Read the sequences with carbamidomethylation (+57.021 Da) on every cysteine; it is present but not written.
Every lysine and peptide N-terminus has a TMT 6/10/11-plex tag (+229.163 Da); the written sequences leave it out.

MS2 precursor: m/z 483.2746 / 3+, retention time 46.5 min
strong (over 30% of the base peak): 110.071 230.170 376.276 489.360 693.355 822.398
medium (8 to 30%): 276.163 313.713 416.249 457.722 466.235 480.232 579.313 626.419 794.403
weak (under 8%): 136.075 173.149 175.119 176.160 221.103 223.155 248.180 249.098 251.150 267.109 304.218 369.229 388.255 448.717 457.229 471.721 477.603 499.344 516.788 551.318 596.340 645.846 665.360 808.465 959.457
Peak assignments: {"110.07": "imm. H", "136.08": "imm. Y", "223.16": "int. HL-CO", "230.17": "cleaved tag", "249.10": "int. EH-H2O", "251.15": "int. HL", "267.11": "int. EH", "313.71": "y3²⁺", "369.23": "y4-H2O²⁺", "376.28": "y1", "388.26": "a1", "416.25": "b1", "471.72": "b5-NH3²⁺", "477.60": "p-NH3³⁺", "480.23": "b5²⁺", "489.36": "y2", "516.79": "y6²⁺", "551.32": "a2", "579.31": "b2", "626.42": "y3", "665.36": "a3", "693.36": "b3", "794.40": "a4", "822.40": "b4", "959.46": "b5"}
Hits: {"WYNEHLK": 0.99}
PTMs: only the fixed ones; Monoisotopic mass: 1446.8025 Da; Share of listed intensity explained: 88%; Backbone bonds with an ion: 6 of 6; Residues whose order the peaks leave open: none

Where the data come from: Organisms in this study: Homo sapiens and Mus musculus. Experimental condition: method: TMT isobaric labelling, high pH reversed-phase fractionation, nanoLC-MS/MS DDA; fraction: fraction 3. Digestion protease: trypsin. Fragmentation = HCD.